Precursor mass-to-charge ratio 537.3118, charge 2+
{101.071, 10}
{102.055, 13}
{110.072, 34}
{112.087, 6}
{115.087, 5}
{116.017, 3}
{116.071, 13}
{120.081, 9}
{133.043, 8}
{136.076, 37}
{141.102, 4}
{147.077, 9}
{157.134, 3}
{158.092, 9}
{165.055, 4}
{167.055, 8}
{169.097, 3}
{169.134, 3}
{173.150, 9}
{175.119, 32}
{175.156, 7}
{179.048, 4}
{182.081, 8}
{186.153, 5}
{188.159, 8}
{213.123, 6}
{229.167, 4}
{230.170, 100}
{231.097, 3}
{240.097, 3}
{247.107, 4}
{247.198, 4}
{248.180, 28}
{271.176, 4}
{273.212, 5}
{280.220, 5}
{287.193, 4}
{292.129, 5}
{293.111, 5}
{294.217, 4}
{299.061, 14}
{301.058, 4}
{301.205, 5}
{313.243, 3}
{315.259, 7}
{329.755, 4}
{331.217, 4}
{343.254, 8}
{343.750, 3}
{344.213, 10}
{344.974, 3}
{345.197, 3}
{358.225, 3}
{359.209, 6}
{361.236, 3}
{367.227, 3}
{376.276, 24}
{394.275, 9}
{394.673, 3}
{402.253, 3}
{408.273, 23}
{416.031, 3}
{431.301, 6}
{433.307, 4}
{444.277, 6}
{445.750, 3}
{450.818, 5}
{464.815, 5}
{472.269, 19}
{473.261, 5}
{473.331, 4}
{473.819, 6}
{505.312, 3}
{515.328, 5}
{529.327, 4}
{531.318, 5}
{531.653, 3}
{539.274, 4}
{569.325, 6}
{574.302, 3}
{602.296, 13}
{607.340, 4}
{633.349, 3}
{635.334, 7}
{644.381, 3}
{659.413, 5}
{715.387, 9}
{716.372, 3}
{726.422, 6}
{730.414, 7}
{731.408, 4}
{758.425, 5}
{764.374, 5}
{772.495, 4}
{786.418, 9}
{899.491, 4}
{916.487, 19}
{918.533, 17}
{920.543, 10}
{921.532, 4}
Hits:
* (tmt)-ENELALR (0.55)
Measured neutral mass: 1072.609 Da
Identified fragments: cleaved tag at 230.170, y1 at 175.119, b3 at 602.296, imm. E at 102.055, b5 at 786.418, b4 at 715.387, y1-NH3 at 158.092, b1 at 359.209, imm. R-NH3 at 112.087, b2 at 473.261, a5 at 758.425, a1 at 331.217, b6 at 899.491, y2-NH3 at 271.176, a3 at 574.302

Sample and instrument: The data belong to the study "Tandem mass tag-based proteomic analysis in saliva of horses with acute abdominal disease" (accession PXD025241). The biological source of the sample is Equus caballus. Recorded for this sample: material: saliva; mixed conditions: acute abdominal disease and healthy horses with pooled internal standard. The proteins underwent trypsin digestion. Instrument: Q Exactive Plus.